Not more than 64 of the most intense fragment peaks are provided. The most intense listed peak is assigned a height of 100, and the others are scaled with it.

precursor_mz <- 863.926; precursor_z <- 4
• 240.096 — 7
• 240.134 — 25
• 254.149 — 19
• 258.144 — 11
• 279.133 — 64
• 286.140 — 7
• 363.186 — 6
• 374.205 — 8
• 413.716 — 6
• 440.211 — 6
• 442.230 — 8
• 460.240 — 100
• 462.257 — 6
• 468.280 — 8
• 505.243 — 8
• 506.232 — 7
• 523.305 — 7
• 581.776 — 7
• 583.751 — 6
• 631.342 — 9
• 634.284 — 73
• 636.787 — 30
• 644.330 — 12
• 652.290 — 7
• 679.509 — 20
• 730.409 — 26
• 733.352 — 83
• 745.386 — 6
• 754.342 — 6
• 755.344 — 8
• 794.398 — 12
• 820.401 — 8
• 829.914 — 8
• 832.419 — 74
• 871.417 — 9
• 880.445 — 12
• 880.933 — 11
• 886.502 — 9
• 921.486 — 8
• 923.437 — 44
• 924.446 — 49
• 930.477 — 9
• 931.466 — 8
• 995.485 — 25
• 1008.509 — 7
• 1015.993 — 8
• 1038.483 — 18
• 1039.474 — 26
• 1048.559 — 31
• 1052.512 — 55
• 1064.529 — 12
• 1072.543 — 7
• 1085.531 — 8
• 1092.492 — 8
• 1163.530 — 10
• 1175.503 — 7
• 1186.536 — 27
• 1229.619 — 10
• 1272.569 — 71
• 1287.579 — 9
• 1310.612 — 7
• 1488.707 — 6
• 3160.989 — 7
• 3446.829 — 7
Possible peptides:
1. KEPLYVGVDDDKEVATVDGLEQGYVVC[+71.0371]PSEK, very likely
Elemental formula: C151H238N36O54S
Theoretical neutral mass: 3451.6705 Da
Share of listed intensity explained: 53%
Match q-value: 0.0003
Explained peaks: 363.186 = y3 | 460.240 = y4 | 634.284 = y5 | 733.352 = y6 | 832.419 = y7 | 995.485 = y8 | 1052.512 = y9 | 258.144 = b2 | 468.280 = b4 | 631.342 = b5 | 730.409 = b6 | 886.502 = b8 | 1488.707 = b13 | 794.398 = b14++ | 829.914 = b15++ | 880.445 = b16++ | 1015.993 = b19++ | 1072.543 = b20++ | 442.230 = y4-H2O | 1163.530 = y10-NH3 | 581.776 = y10-H2O++ | 924.446 = y17-H2O++ | 240.134 = b2-H2O | 286.140 = int DGL | 374.205 = int PLY

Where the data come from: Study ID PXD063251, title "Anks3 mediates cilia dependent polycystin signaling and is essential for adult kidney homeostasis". Biological source: Mus musculus. Conditions of this sample: strain: Pkd1 flox/flox; Pax8rtTA; TetOCre; material: primary kidney cell culture; extract: anti-Anks3 immunoprecipitate, 75 kDa gel band. Enzyme used for proteolysis: trypsin. Run on Q Exactive Plus.